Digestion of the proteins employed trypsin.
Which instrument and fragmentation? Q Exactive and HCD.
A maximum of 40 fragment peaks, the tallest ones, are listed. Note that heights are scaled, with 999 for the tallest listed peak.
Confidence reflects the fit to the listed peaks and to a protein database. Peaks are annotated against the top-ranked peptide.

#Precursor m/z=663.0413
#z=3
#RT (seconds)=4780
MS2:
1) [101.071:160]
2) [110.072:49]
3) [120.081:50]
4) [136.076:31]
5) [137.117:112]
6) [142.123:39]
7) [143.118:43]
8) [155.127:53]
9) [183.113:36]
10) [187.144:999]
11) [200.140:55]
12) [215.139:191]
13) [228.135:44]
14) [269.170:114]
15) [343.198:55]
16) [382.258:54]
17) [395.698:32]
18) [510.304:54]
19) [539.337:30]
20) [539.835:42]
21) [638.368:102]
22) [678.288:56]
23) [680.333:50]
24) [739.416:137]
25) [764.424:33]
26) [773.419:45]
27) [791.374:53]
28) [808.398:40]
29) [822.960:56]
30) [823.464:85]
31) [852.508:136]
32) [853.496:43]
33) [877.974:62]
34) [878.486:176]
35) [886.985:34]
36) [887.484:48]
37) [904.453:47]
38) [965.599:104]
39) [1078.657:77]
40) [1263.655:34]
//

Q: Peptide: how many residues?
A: Its length is 19 residues.

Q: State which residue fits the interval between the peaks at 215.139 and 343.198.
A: The residue matching the gap of 128.059 is glutamine (Q), residue mass 128.059.

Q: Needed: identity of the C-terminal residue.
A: Lysine, K.

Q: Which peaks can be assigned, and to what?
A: y1 +K[+8.0142] = 155.13, y2 +N = 269.17, y3 +L = 382.26, y5 +GA = 510.30, y7 +GA = 638.37, y8 +T = 739.42, y9 +L = 852.51, y10 +I = 965.60, y11 +L = 1078.66, y11++ = 539.84, y15++ = 773.42, y16++ +V = 822.96, y17++ +Q = 886.99, b2 +TI = 215.14, b3 +Q = 343.20, y1-H2O = 137.12, y15-H2O++ = 764.42, y17-H2O++ = 877.97, y17-NH3++ = 878.49, a2 = 187.14, int(QV-CO) = 200.14, int(QV) = 228.14, immonium Q = 101.07, immonium H = 110.07, y16++ isotope = 823.46, y17++ isotope = 887.48

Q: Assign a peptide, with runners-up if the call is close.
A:
1) TIQVENSHLILTGAGALNK[+8.0142] | 99%